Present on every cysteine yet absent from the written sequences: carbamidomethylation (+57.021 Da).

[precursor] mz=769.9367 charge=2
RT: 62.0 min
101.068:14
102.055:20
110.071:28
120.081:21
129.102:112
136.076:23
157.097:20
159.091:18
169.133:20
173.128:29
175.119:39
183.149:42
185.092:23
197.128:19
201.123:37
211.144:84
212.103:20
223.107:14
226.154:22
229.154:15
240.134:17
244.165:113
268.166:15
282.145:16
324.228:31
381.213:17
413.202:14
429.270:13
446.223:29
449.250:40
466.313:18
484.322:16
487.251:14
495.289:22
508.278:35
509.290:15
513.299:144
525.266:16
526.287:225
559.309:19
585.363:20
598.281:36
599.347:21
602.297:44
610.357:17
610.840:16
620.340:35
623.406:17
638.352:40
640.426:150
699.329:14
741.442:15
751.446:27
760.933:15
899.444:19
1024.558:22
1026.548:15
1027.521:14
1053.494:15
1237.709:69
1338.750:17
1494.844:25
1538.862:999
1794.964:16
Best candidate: SLTPVAQSDPLVRR (90%)
PTMs: none | Formula: C66H115N21O21 | Theoretical neutral mass: 1537.8576 Da | Source protein: Caprin-1 (Caprin1, Q60865) | Residues: 341-354
Labelled peaks: a2 (173.128); y1 (175.119); b2 (201.123); b4-18 (381.213); y11-17^2 (610.840); y5-17 (623.406); y5 (640.426); p-18^2 (760.933); b9 (899.444); y9-17 (1024.558); y11 (1237.709); y12 (1338.750); p (1538.862)

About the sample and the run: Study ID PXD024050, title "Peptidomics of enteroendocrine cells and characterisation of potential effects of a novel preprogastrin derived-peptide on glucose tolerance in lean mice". Sample from Mus musculus. Measurement was carried out with no protease digestion. The experiment used Q Exactive as its mass spectrometer.